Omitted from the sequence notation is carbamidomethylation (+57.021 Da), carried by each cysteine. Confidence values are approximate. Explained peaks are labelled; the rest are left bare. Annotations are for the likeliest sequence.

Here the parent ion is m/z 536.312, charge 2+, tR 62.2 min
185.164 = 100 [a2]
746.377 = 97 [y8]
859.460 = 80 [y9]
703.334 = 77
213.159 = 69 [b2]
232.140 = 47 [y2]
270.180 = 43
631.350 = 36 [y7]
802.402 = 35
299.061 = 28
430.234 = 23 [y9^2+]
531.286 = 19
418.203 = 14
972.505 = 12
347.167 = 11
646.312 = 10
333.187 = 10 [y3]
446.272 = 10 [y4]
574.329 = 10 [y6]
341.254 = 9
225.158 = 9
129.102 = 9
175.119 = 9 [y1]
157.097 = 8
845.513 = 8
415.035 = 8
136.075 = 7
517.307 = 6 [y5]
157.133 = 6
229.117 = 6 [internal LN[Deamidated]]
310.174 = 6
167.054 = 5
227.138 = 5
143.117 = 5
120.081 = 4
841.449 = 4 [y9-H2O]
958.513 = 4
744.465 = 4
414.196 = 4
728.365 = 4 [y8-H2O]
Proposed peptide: LVLN[Deamidated]GGAITGR [confident]
Mods: deamidation on N4
Elemental formula: C46H82N14O15
Intensity explained: 59%
Backbone bonds with an ion: 9 of 10
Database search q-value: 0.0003
Protein: AIG1-type G domain-containing protein (AXG93_3296s1110, A0A176WM66)
Species: Marchantia polymorpha
Observed mass: 1070.609 Da

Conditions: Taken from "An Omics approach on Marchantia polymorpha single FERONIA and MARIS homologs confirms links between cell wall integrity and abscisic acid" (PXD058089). Derived from Marchantia polymorpha. Conditions of this sample: run type: fraction series; material: thallus with rhizoids; pooled conditions: Tak-1, Tak-2, Mpfer-1, Mpmri-1; extract: strong cation exchange fractionation; fraction: SCX fraction 6. Digestion: trypsin. The fragmentation method was HCD, and the measurements were made on Q Exactive Plus.